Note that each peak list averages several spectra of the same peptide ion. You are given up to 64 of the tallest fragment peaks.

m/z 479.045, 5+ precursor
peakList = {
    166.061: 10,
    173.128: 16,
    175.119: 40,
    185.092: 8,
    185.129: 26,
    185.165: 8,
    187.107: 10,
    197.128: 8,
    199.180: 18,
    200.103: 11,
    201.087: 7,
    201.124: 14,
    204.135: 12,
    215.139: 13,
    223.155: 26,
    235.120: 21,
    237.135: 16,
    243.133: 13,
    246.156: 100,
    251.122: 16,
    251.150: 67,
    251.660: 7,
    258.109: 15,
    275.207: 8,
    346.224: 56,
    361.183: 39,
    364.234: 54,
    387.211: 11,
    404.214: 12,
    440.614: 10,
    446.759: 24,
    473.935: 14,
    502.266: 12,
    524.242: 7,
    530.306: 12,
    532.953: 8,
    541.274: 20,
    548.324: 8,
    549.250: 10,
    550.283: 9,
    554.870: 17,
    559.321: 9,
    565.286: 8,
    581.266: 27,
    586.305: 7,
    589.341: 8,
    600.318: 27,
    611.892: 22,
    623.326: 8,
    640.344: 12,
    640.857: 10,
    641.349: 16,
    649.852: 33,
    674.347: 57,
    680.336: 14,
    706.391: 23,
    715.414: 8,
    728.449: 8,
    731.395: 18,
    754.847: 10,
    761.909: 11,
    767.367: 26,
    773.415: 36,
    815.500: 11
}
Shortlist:
#1 HLLPSVVHYQQQGHSVGYDAR 99%
Modifications: none
Monoisotopic mass: 2390.1880 Da
Explained intensity: 45%
Organism: Escherichia coli
Stretches of unproven order: H1-L2, P4-S5, Y9-H14
Assigned peaks: 175.119 (y1+) | 246.156 (y2+) | 361.183 (y3+) | 524.242 (y4+) | 581.266 (y5+) | 680.336 (y6+) | 767.367 (y7+) | 754.847 (y13++) | 549.250 (y14+++) | 251.150 (b2+) | 364.234 (b3+) | 548.324 (b5+) | 623.326 (b17+++) | 346.224 (b3-H2O+) | 530.306 (b5-H2O+) | 728.449 (b7-H2O+) | 223.155 (a2+) | 185.092 (int PS) | 187.107 (int SV) | 237.135 (int VH)

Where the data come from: organism=Escherichia coli. Ions fragmented via HCD.